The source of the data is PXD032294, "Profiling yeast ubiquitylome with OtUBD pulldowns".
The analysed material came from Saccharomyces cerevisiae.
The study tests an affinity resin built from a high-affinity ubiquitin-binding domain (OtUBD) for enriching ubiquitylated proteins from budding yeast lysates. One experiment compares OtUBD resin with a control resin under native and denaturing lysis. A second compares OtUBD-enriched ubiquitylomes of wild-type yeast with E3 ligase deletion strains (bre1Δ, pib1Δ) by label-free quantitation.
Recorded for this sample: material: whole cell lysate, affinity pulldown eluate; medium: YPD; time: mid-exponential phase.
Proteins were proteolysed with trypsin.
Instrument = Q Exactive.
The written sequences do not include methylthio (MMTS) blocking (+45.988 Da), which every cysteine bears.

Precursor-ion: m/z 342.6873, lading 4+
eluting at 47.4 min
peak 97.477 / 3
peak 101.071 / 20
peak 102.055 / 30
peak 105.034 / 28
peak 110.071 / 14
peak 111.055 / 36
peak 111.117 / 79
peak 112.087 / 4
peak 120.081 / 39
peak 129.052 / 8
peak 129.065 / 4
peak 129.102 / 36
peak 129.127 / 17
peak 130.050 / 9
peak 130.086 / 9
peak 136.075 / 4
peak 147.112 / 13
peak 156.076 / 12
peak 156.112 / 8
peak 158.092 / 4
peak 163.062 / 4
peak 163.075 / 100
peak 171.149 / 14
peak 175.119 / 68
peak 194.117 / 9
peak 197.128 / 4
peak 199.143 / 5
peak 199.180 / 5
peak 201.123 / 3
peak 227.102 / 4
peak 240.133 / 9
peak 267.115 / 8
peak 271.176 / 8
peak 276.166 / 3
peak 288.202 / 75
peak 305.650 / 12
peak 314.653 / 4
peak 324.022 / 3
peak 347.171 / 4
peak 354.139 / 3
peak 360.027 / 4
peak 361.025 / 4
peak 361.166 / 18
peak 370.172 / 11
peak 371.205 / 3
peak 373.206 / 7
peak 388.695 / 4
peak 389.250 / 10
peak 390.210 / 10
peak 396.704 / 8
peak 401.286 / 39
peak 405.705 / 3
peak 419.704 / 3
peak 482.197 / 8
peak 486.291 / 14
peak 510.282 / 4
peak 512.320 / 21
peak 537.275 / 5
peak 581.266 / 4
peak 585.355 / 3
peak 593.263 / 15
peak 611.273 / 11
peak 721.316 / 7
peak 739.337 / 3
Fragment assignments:
y(1)+ +R: 175.12
y(2)+ +I: 288.20
y(3)+ +L: 401.29
b(5)+: 611.27
b(6)+ +Q: 739.34
b(6)++: 370.17
b(7)++ +V: 419.70
y(1)-NH3+: 158.09
y(2)-NH3+: 271.18
y(4)-H2O+: 512.32
b(2)-H2O+: 240.13
b(5)-H2O+: 593.26
b(6)-H2O++: 361.17
a(1)+: 102.06
internal SEH: 354.14
internal SEHQ: 482.20
imm Q: 101.07
imm H: 110.07
imm R-NH3: 112.09
Proposed peptides:
1) EKSEHQVELIR, probability 99%
Modifications: none | Formula: C58H98N18O20 | Theoretical neutral mass: 1366.7205 Da | Share of listed intensity explained: 39% | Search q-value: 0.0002 | Measured neutral mass: 1366.720 Da